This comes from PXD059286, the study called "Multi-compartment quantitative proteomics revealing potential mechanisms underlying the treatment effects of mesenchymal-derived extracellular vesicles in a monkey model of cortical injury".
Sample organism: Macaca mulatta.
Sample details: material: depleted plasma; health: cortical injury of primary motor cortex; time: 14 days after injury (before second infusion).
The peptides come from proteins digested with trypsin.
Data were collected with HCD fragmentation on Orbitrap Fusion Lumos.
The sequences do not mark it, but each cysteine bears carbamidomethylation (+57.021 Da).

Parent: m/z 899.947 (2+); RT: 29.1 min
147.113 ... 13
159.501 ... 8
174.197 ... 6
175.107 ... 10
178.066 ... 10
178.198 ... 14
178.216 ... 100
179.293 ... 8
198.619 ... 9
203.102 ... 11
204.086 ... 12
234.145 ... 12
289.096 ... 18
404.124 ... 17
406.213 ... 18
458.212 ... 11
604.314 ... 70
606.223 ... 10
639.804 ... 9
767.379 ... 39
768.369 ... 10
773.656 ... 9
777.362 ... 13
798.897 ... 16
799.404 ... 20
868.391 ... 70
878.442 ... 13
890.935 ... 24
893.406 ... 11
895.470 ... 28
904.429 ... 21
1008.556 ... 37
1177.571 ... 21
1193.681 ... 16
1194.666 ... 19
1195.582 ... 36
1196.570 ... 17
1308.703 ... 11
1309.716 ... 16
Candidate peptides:
1) TTCQDGKLKYPTCVK (confidence 0.99)
Modified residues: only the fixed ones | Monoisotopic mass: 1797.8753 Da | Share of listed intensity explained: 60% | Backbone bonds with an ion: 10 of 14 | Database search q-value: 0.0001 | Neutral mass: 1797.879 Da | Order taken from the database: C3-Q4, G6-K7, P11-T12
Interpreted peaks: {"147.113": "y1", "175.107": "a2", "203.102": "b2", "289.096": "int(CQ)", "404.124": "int(CQD)", "406.213": "y3", "458.212": "int(PTCV)", "604.314": "y5", "606.223": "b5", "767.379": "y6", "777.362": "b13(2+)", "798.897": "y13(2+)", "799.404": "y13(2+) isotope", "878.442": "y7-NH3", "890.935": "precursor-H2O(2+)", "895.470": "y7", "904.429": "b8", "1008.556": "y8", "1177.571": "b10-H2O", "1193.681": "y10", "1195.582": "b10", "1308.703": "y11", "1309.716": "y11 isotope"}